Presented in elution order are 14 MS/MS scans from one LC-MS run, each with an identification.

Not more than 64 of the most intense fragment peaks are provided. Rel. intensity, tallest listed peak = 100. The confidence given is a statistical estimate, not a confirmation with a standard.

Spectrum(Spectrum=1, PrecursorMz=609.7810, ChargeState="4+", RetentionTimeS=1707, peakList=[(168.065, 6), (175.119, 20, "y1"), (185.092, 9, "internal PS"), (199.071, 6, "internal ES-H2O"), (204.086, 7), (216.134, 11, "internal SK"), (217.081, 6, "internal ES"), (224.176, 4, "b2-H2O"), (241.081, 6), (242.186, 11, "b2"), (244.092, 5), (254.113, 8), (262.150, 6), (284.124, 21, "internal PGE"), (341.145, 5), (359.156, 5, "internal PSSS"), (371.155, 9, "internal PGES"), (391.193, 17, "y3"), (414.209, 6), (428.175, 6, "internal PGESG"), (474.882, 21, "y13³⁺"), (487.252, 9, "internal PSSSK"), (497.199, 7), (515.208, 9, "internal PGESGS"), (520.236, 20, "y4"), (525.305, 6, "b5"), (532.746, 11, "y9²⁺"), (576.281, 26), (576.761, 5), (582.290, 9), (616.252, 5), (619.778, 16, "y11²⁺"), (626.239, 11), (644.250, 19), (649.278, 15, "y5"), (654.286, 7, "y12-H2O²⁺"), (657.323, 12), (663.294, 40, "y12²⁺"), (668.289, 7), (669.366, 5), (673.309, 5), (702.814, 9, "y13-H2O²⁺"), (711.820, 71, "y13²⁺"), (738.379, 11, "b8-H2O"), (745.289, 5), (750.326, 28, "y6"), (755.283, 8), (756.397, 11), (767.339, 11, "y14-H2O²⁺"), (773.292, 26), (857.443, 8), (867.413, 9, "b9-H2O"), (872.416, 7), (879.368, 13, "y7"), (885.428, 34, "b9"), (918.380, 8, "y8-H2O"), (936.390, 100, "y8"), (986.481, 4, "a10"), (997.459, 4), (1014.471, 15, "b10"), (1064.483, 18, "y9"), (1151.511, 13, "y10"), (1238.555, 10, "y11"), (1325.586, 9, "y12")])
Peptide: KLPGESGSEEPSSSKGETEESER
Confidence in the match: 0.99
Other candidates: none
Chemical formula: C97H158N28O45 | Matched intensity: 74% | Backbone bonds with an ion: 15 of 22 | Observed mass: 2435.095 Da

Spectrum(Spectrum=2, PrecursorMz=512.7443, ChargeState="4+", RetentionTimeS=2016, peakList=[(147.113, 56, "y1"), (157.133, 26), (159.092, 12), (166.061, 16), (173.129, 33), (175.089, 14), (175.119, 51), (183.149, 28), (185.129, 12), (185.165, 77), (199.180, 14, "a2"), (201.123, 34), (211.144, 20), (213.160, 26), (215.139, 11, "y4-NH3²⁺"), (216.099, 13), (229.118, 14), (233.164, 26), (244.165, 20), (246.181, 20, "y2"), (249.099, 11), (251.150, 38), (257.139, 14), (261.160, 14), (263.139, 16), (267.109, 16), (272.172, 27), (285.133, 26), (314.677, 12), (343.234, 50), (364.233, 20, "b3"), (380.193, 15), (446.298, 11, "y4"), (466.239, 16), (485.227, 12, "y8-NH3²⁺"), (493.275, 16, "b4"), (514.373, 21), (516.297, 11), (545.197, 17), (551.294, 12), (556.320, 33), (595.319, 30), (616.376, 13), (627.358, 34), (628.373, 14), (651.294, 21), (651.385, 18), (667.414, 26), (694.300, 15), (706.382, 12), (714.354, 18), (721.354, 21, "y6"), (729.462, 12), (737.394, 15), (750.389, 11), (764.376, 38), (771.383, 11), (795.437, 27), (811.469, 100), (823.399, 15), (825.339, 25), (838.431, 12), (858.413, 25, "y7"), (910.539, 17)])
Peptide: LLHEYDQYQHC[Carbamidomethyl]DSLVK
Confidence in the match: 0.90
Other candidates: none
Chemical formula: C90H134N24O29S | Matched intensity: 14% | Backbone bonds with an ion: 7 of 15 | Observed mass: 2046.948 Da

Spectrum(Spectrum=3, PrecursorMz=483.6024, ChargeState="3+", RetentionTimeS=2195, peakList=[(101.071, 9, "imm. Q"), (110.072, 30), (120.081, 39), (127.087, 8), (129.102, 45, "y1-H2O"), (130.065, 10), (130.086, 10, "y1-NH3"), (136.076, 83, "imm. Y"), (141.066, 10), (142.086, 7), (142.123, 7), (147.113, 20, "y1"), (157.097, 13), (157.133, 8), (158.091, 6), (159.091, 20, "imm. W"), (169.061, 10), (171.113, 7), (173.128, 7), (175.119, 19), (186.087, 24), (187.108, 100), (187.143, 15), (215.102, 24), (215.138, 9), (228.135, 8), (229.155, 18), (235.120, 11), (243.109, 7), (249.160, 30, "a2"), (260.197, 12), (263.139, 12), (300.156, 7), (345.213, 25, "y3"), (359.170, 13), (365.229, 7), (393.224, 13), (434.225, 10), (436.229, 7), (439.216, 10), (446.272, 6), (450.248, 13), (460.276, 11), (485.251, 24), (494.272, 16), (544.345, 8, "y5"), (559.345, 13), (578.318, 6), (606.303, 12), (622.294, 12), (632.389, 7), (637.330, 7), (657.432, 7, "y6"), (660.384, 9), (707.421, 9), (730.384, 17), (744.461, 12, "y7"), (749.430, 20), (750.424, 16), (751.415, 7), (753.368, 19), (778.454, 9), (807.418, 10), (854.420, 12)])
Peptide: YLQNWSLAKPTK
Confidence in the match: 0.90
Other candidates: none
Chemical formula: C68H105N17O18 | Matched intensity: 27% | Backbone bonds with an ion: 5 of 11 | Observed mass: 1447.785 Da

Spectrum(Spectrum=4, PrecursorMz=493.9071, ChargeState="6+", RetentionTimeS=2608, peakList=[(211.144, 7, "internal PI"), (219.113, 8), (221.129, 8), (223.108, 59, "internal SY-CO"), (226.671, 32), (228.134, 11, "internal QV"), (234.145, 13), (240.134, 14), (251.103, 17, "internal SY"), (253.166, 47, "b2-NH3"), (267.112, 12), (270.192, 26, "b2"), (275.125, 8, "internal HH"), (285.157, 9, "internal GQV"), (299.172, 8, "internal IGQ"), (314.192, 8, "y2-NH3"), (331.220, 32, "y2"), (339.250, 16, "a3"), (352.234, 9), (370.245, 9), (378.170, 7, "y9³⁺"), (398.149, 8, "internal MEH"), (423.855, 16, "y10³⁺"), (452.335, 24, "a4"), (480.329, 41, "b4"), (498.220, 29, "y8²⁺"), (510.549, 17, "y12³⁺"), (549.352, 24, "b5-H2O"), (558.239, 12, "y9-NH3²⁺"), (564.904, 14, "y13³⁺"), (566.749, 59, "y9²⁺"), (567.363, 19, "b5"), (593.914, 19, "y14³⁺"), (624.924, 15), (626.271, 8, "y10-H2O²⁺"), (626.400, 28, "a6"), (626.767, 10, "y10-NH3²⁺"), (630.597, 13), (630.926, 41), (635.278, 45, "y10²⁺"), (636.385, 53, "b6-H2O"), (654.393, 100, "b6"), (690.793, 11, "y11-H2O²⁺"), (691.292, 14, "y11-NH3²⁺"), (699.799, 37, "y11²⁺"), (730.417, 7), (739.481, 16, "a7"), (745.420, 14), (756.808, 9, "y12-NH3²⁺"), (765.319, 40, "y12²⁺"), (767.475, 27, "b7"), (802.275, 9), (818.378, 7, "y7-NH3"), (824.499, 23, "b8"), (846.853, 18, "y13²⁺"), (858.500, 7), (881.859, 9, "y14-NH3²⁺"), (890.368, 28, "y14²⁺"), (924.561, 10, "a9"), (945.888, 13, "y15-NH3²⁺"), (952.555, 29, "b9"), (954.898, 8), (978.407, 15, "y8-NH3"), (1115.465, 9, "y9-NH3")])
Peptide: IRPISSIGQVQSYMEHHC[Carbamidomethyl]SNSTDRR
Confidence in the match: 0.99
Other candidates: none
Chemical formula: C121H196N42O41S2 | Matched intensity: 83% | Backbone bonds with an ion: 15 of 24 | Observed mass: 2957.399 Da

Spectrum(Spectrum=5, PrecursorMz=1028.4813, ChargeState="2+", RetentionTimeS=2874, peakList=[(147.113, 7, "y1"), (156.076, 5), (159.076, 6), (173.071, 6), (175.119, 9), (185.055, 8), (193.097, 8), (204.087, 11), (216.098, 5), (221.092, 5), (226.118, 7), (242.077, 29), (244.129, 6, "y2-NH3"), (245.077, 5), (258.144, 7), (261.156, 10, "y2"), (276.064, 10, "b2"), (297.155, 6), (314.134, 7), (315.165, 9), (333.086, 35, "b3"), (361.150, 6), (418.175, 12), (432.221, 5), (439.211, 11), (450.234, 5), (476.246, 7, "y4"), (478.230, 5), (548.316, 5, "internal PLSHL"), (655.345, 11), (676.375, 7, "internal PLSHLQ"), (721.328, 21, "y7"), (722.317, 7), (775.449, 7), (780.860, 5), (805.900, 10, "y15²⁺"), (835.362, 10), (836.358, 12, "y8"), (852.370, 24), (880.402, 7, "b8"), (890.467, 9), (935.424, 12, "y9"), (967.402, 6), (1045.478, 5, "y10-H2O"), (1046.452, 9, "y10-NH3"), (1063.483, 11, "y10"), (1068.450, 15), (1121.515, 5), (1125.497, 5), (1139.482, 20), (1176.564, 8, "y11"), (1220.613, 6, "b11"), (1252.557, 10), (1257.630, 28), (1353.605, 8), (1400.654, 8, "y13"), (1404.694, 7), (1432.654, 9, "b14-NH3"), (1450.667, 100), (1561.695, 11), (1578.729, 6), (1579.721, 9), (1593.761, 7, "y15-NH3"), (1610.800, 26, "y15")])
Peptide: DC[Carbamidomethyl]GIPLSHLQVDGGMTNNK
Confidence in the match: 0.99
Other candidates: none
Chemical formula: C84H138N26O30S2 | Matched intensity: 33% | Backbone bonds with an ion: 12 of 18 | Observed mass: 2054.948 Da

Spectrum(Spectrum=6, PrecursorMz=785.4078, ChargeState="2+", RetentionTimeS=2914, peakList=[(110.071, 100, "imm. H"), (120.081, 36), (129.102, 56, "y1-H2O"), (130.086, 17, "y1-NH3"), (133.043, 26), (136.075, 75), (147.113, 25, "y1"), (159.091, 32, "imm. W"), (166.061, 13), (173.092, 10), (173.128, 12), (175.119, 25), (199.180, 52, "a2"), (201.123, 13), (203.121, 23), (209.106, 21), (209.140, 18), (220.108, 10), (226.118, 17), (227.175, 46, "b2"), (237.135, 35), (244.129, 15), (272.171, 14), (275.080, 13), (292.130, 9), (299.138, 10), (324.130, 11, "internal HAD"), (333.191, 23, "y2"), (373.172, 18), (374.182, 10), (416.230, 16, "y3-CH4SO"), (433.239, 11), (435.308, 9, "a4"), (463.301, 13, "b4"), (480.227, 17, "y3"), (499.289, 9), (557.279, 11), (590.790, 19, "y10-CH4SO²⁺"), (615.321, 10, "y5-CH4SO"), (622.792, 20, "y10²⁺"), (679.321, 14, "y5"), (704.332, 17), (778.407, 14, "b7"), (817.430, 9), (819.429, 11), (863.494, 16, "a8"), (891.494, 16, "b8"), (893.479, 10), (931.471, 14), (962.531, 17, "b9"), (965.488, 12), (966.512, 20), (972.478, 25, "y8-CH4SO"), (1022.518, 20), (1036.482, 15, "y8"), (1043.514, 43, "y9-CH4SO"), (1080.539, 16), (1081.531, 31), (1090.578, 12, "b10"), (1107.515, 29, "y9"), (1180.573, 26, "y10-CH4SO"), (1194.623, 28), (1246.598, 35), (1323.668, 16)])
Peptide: LIVHADELAQM[Oxidation]WK
Confidence in the match: 0.99
Other candidates: none
Chemical formula: C71H112N18O20S | Matched intensity: 50% | Backbone bonds with an ion: 10 of 12 | Observed mass: 1568.801 Da

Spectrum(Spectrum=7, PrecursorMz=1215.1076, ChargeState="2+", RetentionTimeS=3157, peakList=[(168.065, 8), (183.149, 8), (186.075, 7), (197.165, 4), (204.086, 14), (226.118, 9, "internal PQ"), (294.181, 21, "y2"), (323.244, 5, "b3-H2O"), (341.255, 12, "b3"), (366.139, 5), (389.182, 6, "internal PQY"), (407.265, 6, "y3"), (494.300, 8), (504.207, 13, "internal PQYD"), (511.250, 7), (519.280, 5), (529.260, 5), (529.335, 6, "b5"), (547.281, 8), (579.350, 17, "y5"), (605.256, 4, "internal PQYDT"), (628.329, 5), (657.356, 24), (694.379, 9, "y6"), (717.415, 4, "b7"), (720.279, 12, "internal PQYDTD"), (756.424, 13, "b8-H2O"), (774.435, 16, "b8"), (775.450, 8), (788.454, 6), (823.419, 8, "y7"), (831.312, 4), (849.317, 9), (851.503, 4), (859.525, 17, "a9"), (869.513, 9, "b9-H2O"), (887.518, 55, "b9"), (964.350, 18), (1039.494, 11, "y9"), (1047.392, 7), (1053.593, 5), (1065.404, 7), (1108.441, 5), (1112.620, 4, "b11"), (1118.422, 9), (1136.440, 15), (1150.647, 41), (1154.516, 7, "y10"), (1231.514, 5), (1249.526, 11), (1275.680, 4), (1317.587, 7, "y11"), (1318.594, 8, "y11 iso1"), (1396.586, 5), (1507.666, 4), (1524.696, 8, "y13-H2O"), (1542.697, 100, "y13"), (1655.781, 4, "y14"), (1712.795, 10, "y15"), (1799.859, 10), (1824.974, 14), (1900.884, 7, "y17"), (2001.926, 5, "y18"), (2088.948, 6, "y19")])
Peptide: KIVSTTSGIPQYDTDEDTAIFK
Confidence in the match: 0.99
Other candidates: none
Chemical formula: C107H169N25O39 | Matched intensity: 58% | Backbone bonds with an ion: 14 of 21 | Observed mass: 2428.201 Da

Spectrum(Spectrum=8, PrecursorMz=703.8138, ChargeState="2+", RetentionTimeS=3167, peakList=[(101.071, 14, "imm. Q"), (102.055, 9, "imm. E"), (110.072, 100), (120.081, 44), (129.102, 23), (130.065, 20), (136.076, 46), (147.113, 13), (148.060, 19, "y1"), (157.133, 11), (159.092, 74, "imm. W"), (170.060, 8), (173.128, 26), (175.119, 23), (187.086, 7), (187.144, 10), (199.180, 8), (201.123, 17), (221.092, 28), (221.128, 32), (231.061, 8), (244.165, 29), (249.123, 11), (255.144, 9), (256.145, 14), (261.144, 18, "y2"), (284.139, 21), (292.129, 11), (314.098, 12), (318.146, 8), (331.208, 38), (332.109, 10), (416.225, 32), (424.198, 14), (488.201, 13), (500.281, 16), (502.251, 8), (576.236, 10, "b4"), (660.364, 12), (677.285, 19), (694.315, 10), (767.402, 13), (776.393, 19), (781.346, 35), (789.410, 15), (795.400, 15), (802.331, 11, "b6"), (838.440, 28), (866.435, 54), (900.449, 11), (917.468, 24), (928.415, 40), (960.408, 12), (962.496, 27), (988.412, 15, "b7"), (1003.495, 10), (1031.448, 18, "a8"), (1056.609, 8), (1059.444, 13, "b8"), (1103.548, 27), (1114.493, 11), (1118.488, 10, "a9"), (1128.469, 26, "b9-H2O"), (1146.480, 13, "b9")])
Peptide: RQC[Carbamidomethyl]MEPWASLE
Confidence in the match: 0.95
Other candidates: none
Chemical formula: C59H91N17O19S2 | Matched intensity: 19% | Backbone bonds with an ion: 6 of 10 | Observed mass: 1405.613 Da
Looks chimeric with: YGAWFSYDGSPR/2 at m/z 703.31, with y1 175.119, b2 221.092, b3 292.129, y4 416.225, y6 694.315, y7 781.346, y8 928.415, y9 1114.493

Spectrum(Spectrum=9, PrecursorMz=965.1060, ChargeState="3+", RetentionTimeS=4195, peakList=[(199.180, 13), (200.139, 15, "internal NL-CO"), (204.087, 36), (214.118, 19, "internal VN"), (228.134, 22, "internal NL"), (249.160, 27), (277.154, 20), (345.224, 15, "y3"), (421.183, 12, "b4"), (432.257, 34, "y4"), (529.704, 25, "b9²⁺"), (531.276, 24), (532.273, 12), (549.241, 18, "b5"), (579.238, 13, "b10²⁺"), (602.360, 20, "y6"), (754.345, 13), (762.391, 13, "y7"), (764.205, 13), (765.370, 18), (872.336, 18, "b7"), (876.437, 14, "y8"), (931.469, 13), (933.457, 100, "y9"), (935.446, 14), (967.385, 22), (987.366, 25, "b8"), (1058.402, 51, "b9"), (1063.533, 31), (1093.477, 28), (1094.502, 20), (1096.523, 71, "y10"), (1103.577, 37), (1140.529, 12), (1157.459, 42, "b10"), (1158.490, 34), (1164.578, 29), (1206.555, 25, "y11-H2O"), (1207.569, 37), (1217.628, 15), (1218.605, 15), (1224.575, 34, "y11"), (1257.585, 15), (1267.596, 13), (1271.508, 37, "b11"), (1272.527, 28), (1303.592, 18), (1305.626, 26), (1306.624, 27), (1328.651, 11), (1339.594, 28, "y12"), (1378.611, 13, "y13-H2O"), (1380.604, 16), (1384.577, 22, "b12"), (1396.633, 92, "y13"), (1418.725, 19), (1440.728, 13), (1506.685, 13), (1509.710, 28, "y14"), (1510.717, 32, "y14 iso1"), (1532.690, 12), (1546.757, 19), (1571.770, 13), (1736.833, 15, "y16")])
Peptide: DAPHQC[Carbamidomethyl]YDAVNLLGDQYGNC[Carbamidomethyl]GISGLR
Confidence in the match: 0.99
Other candidates: none
Chemical formula: C121H185N37O42S2 | Matched intensity: 54% | Backbone bonds with an ion: 18 of 25 | Observed mass: 2892.296 Da

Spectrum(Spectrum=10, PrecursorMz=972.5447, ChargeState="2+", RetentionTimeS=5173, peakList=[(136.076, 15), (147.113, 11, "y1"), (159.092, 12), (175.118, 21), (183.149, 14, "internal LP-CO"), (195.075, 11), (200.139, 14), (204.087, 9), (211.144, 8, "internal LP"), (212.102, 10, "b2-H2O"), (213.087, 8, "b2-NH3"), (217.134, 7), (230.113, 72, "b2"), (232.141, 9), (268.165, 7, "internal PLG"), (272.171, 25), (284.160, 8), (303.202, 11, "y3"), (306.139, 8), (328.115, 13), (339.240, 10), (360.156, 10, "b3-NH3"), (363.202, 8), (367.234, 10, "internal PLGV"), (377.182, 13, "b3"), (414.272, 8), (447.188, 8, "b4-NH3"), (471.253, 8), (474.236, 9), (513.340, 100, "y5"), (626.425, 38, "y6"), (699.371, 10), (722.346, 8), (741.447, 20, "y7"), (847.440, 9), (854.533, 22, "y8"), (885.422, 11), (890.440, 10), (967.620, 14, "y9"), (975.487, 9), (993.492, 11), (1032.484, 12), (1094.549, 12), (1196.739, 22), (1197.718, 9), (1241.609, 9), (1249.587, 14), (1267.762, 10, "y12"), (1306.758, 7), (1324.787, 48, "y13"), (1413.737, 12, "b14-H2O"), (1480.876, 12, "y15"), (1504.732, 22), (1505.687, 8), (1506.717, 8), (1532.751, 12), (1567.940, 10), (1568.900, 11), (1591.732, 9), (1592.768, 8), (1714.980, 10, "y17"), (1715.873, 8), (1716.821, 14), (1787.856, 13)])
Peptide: TQFSGVGATQLLDLPLGVK
Confidence in the match: 0.99
Other candidates: none
Chemical formula: C88H146N22O27 | Matched intensity: 50% | Backbone bonds with an ion: 12 of 18 | Observed mass: 1943.075 Da

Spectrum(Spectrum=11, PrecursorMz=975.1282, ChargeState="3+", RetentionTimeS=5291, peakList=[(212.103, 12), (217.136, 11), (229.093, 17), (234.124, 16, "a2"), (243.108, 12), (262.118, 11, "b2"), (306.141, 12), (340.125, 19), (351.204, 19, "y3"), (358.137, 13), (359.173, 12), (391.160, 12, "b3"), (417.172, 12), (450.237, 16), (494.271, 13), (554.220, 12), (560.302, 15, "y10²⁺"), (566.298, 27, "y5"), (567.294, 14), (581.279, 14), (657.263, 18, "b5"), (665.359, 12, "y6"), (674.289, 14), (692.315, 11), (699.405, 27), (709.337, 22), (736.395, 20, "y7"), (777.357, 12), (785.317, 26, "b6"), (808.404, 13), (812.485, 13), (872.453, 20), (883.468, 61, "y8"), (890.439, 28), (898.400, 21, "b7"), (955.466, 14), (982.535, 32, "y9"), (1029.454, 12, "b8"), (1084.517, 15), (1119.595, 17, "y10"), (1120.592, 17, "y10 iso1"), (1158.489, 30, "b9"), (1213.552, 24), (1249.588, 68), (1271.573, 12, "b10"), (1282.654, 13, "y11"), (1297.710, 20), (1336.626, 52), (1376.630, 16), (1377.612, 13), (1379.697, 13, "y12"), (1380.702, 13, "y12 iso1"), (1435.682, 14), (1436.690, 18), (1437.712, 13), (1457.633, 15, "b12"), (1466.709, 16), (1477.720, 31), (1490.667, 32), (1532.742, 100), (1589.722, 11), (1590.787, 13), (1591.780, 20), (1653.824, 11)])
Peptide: NFEEHQLMEIADSPYHVFAVSQGFK
Confidence in the match: 0.99
Other candidates: none
Chemical formula: C133H191N33O40S | Matched intensity: 34% | Backbone bonds with an ion: 18 of 24 | Observed mass: 2922.363 Da

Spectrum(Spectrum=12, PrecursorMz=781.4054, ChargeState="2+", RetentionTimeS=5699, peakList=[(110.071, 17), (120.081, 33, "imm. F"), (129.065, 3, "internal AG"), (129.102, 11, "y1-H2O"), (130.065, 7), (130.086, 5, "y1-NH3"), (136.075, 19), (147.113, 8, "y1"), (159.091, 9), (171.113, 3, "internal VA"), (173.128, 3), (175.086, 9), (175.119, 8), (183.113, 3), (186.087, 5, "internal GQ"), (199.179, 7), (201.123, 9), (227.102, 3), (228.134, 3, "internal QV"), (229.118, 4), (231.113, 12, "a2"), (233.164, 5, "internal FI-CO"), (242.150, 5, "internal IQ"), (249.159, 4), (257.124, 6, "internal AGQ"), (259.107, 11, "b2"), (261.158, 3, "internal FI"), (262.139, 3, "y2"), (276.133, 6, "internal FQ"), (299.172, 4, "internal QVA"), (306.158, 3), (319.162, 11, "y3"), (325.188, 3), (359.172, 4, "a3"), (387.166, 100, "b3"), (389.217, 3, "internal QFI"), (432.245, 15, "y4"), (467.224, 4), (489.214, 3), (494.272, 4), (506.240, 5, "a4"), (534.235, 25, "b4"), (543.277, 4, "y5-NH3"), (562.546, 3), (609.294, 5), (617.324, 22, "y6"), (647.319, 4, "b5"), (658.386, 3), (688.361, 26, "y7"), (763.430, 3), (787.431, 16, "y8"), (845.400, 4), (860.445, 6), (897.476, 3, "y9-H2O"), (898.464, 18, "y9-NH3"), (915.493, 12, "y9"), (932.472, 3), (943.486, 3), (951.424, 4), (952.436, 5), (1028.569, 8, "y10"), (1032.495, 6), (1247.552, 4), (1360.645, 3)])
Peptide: [Gln->pyro-Glu]-QFQFIQVAGQLGDK
Confidence in the match: 0.99
Other candidates: none
Chemical formula: C72H108N18O21 | Matched intensity: 70% | Backbone bonds with an ion: 11 of 13 | Observed mass: 1560.796 Da

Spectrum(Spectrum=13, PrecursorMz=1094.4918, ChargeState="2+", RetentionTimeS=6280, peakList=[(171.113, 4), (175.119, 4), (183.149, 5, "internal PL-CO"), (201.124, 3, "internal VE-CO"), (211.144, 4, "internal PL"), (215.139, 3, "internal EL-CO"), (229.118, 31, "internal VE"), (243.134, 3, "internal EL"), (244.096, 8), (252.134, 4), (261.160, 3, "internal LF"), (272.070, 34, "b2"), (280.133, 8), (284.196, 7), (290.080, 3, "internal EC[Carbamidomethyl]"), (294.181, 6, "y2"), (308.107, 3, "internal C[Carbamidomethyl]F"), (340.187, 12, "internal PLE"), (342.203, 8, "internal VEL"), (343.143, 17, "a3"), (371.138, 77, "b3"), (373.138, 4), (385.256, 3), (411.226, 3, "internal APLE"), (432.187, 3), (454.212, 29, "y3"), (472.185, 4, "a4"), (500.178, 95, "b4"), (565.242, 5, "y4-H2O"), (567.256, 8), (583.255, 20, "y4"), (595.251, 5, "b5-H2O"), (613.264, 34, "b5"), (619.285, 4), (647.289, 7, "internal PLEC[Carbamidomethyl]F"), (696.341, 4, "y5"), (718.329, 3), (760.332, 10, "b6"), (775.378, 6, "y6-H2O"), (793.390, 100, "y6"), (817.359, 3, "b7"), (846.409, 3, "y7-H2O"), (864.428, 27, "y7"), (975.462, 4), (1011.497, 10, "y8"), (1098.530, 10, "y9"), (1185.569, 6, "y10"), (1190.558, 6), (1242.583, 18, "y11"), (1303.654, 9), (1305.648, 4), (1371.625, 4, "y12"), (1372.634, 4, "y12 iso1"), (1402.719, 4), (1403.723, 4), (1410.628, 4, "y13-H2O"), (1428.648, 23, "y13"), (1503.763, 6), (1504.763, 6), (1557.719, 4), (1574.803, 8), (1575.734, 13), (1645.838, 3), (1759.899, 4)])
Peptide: [Gln->pyro-Glu]-QC[Carbamidomethyl]VELFGEGSSFAPLEC[Carbamidomethyl]FK
Confidence in the match: 0.99
Other candidates: none
Chemical formula: C98H142N22O31S2 | Matched intensity: 83% | Backbone bonds with an ion: 16 of 18 | Observed mass: 2186.969 Da

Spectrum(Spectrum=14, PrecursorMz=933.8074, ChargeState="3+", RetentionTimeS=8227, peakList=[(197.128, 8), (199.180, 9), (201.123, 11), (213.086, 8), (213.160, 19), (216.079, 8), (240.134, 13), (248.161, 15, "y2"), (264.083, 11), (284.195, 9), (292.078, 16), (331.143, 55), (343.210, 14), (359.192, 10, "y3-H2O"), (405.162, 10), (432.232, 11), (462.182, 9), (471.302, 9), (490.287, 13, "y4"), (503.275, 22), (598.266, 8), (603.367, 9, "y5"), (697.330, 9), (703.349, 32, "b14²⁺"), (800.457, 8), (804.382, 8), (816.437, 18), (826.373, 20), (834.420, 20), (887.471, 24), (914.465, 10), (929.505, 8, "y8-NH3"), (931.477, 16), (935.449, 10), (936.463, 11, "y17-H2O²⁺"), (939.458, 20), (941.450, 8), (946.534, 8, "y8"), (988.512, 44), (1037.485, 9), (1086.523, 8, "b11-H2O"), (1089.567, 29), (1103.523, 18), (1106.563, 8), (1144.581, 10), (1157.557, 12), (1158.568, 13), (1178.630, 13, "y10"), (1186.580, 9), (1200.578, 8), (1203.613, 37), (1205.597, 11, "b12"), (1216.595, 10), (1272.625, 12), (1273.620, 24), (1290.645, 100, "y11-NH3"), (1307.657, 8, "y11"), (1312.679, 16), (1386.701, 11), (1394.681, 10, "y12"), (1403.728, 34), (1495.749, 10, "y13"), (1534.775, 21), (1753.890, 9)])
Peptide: APVGEDVEIHGTVTSETMETIIIETK
Confidence in the match: 0.90
Other candidates: none
Chemical formula: C120H199N29O45S | Matched intensity: 26% | Backbone bonds with an ion: 9 of 25 | Observed mass: 2798.400 Da

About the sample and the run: The sample was taken from Ovis aries. Label-free shotgun proteomics of sperm from tropically adapted hair rams classified as high or low semen freezability based on the loss of post-thaw motility. Each ram contributed two pooled sperm samples, from odd- and even-numbered collection days, each run in technical duplicate. The aim was to find proteins linked to sperm cryotolerance. enzyme=trypsin. The measurements were made on Q Exactive Plus.